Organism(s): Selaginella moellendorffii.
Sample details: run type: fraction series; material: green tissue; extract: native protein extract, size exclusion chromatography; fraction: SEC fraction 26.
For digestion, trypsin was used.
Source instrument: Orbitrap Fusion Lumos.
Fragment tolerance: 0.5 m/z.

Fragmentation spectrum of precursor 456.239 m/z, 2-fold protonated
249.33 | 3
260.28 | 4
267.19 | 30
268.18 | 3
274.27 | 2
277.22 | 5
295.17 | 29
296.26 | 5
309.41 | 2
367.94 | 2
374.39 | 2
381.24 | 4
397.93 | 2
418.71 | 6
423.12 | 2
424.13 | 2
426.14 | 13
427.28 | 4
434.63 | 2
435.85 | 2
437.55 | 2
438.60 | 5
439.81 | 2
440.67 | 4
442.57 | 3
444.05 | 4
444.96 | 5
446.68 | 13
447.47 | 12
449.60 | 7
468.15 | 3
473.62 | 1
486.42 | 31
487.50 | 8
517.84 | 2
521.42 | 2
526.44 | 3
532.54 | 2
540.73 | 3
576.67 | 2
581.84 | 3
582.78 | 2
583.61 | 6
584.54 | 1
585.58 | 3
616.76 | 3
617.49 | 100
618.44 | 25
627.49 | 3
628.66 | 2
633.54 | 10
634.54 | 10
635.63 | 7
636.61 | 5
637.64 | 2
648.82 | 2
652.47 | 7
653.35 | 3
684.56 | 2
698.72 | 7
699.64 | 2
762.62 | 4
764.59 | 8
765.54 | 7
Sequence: FFMPEIK
Confidence in the match: 0.95
Mods: none
Calculated monoisotopic mass: 910.4623 Da
Intensity explained: 60%
Precursor neutral mass: 910.463 Da
Ions assigned: 617.49 y5 | 486.42 y4 | 267.19 a2 | 295.17 b2 | 618.44 y5 M+1 | 426.14 b3 | 634.54 b5-H2O | 764.59 y6 | 487.50 y4 M+1 | 652.47 b5 | 277.22 b2-H2O | 260.28 y2 | 427.28 b3 M+1 | 653.35 b5 M+1